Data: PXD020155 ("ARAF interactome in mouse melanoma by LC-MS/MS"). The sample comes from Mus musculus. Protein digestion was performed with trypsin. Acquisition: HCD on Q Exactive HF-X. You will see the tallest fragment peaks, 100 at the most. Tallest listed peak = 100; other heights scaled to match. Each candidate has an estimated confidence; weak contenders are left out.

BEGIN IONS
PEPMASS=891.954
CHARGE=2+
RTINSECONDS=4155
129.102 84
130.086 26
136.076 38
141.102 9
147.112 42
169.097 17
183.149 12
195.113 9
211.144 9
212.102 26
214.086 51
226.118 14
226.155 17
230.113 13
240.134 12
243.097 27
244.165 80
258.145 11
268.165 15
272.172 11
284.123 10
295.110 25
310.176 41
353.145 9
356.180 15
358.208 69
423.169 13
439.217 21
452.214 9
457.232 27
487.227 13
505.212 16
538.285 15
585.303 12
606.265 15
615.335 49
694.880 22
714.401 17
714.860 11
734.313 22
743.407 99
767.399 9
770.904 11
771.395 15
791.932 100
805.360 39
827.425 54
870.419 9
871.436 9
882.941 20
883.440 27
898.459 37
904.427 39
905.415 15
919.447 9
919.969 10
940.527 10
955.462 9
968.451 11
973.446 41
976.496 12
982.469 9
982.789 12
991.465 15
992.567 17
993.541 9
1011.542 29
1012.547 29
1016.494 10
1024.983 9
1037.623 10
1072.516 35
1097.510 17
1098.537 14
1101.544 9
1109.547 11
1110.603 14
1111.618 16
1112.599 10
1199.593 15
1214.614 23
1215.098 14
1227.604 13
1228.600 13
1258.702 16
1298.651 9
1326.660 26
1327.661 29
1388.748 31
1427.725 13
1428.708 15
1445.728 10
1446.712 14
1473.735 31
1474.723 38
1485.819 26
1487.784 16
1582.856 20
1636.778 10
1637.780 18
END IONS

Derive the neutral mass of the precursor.
1781.893 Da [(m/z − 1.00728) × 2].

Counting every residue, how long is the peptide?
It contains 16 residues.

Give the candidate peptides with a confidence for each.
#1 [Acetyl]-AELTVEVRGSNGAFYK | 99%

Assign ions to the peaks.
129.102 [y(1)-H2O], 130.086 [y(1)-NH3], 136.076 [Imm-Y], 147.112 [y(1)], 243.097 [b(2)], 310.176 [y(2)], 356.180 [b(3)], 439.217 [b(4)-H2O], 457.232 [b(4)], 538.285 [b(5)-H2O], 585.303 [y(5)], 770.904 [y(14) 2+], 882.941 [precursor-H2O 2+], 883.440 [precursor-NH3 2+], 982.469 [y(9)-NH3], 1227.604 [y(11)], 1228.600 [y(11) M+1], 1326.660 [b(13)], 1327.661 [b(13) M+1], 1427.725 [y(13)], 1445.728 [a(14)], 1473.735 [b(14)], 1636.778 [b(15)], 1637.780 [b(15) M+1]

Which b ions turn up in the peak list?
b2, b3, b4, b13, b14 and b15.

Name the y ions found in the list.
y1, y2, y5, y11, y13 and y14.

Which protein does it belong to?
RNA-binding protein FXR1 (Fxr1, Q61584), residues 2 to 17.